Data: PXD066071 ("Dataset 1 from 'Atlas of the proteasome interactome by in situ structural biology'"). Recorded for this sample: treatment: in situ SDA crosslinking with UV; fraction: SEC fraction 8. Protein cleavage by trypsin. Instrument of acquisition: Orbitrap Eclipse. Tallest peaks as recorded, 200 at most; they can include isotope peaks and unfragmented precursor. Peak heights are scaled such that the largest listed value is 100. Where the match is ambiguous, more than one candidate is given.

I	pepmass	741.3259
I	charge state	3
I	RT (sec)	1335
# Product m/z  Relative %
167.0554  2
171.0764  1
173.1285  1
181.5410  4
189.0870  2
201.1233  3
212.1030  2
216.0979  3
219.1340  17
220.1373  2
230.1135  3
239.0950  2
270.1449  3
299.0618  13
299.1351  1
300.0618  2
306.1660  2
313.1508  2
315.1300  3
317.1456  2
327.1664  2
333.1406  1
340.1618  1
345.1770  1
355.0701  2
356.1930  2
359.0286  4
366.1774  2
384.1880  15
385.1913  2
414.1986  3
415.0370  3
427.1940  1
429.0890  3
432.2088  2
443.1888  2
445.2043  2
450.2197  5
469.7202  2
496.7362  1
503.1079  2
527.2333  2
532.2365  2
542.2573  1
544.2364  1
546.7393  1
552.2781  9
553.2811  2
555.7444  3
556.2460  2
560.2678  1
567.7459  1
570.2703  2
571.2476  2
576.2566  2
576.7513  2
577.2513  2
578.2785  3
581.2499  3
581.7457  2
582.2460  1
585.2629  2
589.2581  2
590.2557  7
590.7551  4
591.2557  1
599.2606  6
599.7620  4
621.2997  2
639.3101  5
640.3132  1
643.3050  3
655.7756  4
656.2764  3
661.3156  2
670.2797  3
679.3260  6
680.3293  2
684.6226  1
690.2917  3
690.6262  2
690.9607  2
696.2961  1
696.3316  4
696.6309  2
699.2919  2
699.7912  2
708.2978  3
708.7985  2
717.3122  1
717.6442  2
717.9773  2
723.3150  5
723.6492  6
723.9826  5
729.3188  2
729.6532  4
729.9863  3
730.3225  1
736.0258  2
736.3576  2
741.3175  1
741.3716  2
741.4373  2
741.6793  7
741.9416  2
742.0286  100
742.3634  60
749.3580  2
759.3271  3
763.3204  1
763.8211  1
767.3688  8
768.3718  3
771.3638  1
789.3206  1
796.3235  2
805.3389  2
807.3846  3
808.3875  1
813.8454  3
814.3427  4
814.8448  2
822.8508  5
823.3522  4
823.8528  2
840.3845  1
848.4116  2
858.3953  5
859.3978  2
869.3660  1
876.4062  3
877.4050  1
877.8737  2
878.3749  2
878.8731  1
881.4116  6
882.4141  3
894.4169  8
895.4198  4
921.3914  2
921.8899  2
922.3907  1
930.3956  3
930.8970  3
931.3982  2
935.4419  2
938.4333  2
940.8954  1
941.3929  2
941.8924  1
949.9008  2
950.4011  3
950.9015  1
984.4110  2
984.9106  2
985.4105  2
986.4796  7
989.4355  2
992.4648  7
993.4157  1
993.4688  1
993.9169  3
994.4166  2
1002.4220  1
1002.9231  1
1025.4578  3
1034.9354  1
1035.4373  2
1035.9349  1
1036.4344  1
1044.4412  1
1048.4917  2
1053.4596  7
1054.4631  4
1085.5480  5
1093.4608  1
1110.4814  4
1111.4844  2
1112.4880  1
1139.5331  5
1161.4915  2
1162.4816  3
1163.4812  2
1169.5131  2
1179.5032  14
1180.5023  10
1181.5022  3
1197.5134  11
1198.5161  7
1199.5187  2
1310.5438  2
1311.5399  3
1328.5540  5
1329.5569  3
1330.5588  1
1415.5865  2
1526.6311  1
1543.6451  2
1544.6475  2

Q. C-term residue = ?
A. Valine [V].

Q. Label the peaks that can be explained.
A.
| m/z | ion |
|---|---|
| 219.1340 | y2 +TV |
| 306.1660 | y3 +S |
| 450.2197 | y5 +SG |
| 578.2785 | y6 +Q |
| 679.3260 | y7 +T |
| 807.3846 | y8 +Q |
| 894.4169 | y9 +S |
| 1025.4578 | y10 +M |
| 1169.5131 | y12 +GS |
| 1526.6311 | y16 |
| 717.6442 | y23+++ |
| 384.1880 | b4 |
| 552.2781 | b6 +PA |
| 639.3101 | b7 +S |
| 696.3316 | b8 +G |
| 767.3688 | b9 +A |
| 881.4116 | b10 +N |
| 938.4333 | b11 +G |
| 1053.4596 | b12 +D |
| 1110.4814 | b13 +G |
| 1197.5134 | b14 +S |
| 1328.5540 | b15 +M |
| 1415.5865 | b16 +S |
| 1543.6451 | b17 +Q |
| 201.1233 | y2-H2O |
| 345.1770 | y4-H2O |
| 432.2088 | y5-H2O |
| 560.2678 | y6-H2O |
| 661.3156 | y7-H2O |
| 876.4062 | y9-H2O |
| 366.1774 | b4-H2O |
| 621.2997 | b7-H2O |
| 749.3580 | b9-H2O |
| 1093.4608 | b13-NH3 |
| 1179.5032 | b14-H2O |
| 1310.5438 | b15-H2O |
| 356.1930 | a4 |
| 1111.4844 | precursor++ |
| 171.0764 | internal ST-H2O |
| 189.0870 | internal ST |
| 212.1030 | internal PN |
| 216.0979 | internal NT |
| 230.1135 | internal QT |
| 270.1449 | internal TPA |
| 299.1351 | internal SQT-H2O |
| 313.1508 | internal PNT |
| 317.1456 | internal SQT |
| 333.1406 | internal SGST |
| 445.2043 | internal SQTQ |
| 220.1373 | y2 isotope |
| 385.1913 | b4 isotope |
| 553.2811 | b6 isotope |
| 640.3132 | b7 isotope |
| 680.3293 | y7 isotope |
| 717.9773 | y23+++ isotope |
| 768.3718 | b9 isotope |
| 808.3875 | y8 isotope |
| 877.4050 | y9-H2O isotope |
| 882.4141 | b10 isotope |
| 895.4198 | y9 isotope |
| 1054.4631 | b12 isotope |
| 1180.5023 | b14-H2O isotope |
| 1181.5022 | b14-H2O 2nd isotope |
| 1198.5161 | b14 isotope |
| 1199.5187 | b14 2nd isotope |
| 1311.5399 | b15-H2O isotope |
| 1329.5569 | b15 isotope |
| 1330.5588 | b15 2nd isotope |
| 1544.6475 | b17 isotope |

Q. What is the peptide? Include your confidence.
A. APNTPASGANGDGSMSQTQSGSTV
Conf.: 98%